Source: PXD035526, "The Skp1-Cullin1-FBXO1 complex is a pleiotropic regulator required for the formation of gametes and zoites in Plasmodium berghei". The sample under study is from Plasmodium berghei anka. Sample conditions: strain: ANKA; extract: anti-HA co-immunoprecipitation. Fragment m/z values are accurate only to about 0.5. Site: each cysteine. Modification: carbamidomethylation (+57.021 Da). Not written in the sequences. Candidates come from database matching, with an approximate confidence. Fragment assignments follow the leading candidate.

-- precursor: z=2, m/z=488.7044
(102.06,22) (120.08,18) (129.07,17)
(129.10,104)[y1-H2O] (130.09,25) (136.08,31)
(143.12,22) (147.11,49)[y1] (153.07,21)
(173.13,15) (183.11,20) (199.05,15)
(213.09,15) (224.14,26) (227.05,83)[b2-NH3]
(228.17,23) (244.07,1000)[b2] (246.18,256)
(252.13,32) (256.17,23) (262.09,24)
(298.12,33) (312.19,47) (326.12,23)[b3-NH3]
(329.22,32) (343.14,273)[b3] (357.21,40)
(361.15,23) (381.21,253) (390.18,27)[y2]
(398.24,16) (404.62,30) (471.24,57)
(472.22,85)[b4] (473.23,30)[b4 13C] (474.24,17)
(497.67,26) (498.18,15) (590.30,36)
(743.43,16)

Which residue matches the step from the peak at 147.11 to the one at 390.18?
The spacing comes out at 243.07. That corresponds to tyrosine (Y) with phosphorylation, residue mass 243.03.

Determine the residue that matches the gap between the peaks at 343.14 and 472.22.
That is a gap of 129.08, so it matches glutamate (E) (residue mass 129.04).

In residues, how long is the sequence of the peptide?
It contains 7 residues.

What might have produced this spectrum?
KDVEDY[Phospho]K
Reliability: near certain
Competing matches: -

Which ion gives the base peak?
Peak at m/z 244.07, assigned b2: the first 2 residues (KD), charge 1+.